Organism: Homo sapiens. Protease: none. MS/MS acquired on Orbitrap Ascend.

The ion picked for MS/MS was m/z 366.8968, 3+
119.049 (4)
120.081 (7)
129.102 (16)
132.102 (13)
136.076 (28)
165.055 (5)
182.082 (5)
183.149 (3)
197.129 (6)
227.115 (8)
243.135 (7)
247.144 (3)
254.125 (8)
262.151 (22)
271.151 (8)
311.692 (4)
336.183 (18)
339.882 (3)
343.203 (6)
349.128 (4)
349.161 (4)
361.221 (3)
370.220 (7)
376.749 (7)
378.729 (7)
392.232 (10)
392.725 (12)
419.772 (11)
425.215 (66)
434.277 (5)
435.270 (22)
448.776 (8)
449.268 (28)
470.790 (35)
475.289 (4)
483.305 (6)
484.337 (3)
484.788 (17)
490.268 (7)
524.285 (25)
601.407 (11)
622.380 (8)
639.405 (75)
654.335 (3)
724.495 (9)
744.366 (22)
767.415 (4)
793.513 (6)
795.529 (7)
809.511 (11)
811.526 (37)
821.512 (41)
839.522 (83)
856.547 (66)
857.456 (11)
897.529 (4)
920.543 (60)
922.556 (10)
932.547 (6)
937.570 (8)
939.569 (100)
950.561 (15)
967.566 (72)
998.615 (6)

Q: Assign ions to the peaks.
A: y1+ +L 132.102; b2+ +NR 271.151; b3+ +V 370.220; b4+ +L 483.305; b5+ +R 639.405; b6++ +I 376.749; b7+ +S 839.522; y2-NH3+ 243.135; b2-NH3+ 254.125; b5-NH3+ 622.380; b5-NH3++ 311.692; b7-H2O+ 821.512; b8-NH3+ 950.561; b8-H2O++ 475.289; a7+ 811.526; precursor-NH3+++ 361.221

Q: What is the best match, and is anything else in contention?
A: NRVLRISQL - secure
Probable co-eluting peptide: LKLGYVSRY/3 at m/z 366.88, with y1+ 182.082; y3+ 425.215; y4+ 524.285; y6+ 744.366; y7+ 857.456